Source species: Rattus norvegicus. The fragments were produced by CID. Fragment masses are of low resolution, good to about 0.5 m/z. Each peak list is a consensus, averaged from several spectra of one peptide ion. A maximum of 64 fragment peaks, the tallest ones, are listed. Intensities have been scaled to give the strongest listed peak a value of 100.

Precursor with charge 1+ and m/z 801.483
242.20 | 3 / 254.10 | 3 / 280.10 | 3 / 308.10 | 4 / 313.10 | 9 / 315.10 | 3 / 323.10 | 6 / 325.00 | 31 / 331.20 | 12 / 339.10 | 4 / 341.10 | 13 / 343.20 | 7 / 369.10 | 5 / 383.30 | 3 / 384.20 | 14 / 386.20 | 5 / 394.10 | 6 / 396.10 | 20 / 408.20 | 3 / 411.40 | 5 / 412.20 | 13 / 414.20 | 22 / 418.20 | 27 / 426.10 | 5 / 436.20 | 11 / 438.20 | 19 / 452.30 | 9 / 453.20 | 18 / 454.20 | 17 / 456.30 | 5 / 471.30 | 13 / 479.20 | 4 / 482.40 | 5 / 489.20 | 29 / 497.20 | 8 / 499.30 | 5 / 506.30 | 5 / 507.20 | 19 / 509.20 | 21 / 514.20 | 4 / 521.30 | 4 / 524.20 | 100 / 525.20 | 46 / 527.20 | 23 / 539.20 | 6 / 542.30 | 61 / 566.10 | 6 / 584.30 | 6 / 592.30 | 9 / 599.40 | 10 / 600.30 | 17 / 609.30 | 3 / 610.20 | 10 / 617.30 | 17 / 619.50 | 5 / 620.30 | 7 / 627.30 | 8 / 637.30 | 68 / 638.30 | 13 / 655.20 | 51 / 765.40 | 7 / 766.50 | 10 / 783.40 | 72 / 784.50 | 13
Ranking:
1) ALQASALK | high
Mods: none; Formula: C35H64N10O11; Calculated mass: 800.4756 Da; Explained intensity: 57%; Cleavages seen: 6 of 7; Protein match: Fructose-bisphosphate aldolase A (Aldoa, P05065); Position in protein: 305-312; Organism: Rattus norvegicus
Interpreted peaks: 331.20 [y3]; 418.20 [y4]; 489.20 [y5]; 617.30 [y6]; 313.10 [b3]; 384.20 [b4]; 542.30 [b6]; 655.20 [b7]; 600.30 [y6-NH3]; 453.20 [b5-H2O]; 524.20 [b6-H2O]; 637.30 [b7-H2O]; 471.30 [b5 or y5-H2O]; 783.40 [parent-H2O]; 525.20 [b6-H2O iso1]; 638.30 [b7-H2O iso1]